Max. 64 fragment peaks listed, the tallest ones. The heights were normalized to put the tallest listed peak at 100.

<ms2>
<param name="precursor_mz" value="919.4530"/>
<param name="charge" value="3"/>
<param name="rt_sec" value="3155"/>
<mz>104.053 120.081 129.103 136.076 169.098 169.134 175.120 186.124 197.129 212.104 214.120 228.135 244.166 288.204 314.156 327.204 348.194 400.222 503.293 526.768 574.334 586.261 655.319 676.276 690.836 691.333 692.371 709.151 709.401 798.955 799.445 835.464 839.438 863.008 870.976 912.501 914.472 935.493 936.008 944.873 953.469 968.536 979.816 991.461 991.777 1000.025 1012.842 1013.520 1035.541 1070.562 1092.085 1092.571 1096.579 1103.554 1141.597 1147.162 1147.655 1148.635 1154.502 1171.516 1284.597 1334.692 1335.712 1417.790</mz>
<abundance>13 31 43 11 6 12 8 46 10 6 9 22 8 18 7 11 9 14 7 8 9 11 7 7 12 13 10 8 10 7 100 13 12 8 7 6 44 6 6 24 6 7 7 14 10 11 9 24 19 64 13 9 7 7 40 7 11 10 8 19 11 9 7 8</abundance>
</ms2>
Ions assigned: 104.053 = Imm-M | 136.076 = Imm-Y | 175.120 = y1 | 186.124 = NV-CO internal | 214.120 = NV internal | 228.135 = b2 | 327.204 = b3 | 400.222 = y7^2 | 503.293 = y4 | 574.334 = y5 | 799.445 = y7 | 914.472 = y8 | 1070.562 = y10 | 1141.597 = y11 | 1171.516 = b10 | 1284.597 = b11
Best hit: INVYNMSYDALMSLAGVDPQATVQR
Probability correct: 99%
Alternatives: none
PTMs: none
Molecular formula: C119H190N32O39S2
Precursor mass error: +2.3 ppm
Explained intensity: 45%
From protein: Uncharacterized protein (MMP1264, Q6LXT3)
Location: 200-224
Species: Methanococcus maripaludis
Measured neutral mass: 2755.337 Da

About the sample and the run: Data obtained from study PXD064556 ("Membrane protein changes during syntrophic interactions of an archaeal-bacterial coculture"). Species listed for the study: Nitratidesulfovibrio vulgaris str. Hildenborough and Methanococcus maripaludis S2. Recorded for this sample: treatment: monoculture; material: whole cells; medium: CCMA medium, anaerobic, 37 °C; time: stationary phase. Digestion: trypsin. Instrument used: Orbitrap Exploris 480. Fragmentation used: HCD.